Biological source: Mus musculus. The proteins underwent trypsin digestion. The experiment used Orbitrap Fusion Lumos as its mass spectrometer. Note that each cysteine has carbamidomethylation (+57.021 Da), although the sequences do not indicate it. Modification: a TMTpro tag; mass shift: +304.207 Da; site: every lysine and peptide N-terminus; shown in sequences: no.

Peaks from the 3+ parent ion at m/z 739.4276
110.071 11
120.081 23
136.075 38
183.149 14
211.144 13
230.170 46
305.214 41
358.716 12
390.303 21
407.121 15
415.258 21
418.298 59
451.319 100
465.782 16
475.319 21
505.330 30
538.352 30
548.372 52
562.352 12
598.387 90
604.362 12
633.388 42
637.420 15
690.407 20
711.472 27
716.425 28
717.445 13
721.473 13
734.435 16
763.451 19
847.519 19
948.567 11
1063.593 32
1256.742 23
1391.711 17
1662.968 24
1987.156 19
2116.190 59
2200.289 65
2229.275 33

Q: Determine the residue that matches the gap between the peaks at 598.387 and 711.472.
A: Gap: 113.085 | Match: leucine or isoleucine (L/I) | Residue mass: 113.084

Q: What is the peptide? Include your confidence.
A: SIGATLTDVDDLIFK [secure]

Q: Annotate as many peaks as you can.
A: y_1 at 451.319, y_2 at 598.387, b_4 at 633.388, whole tag at 305.214, b_8 at 1063.593, b_2 at 505.330, b_5-H2O at 716.425, y_3 at 711.472, immonium F at 120.081, b_6 at 847.519, b_5 at 734.435, b_3 at 562.352, b_7 at 948.567

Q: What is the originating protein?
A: Intermembrane lipid transfer protein VPS13C (Vps13c, Q8BX70), residues 3362 to 3376.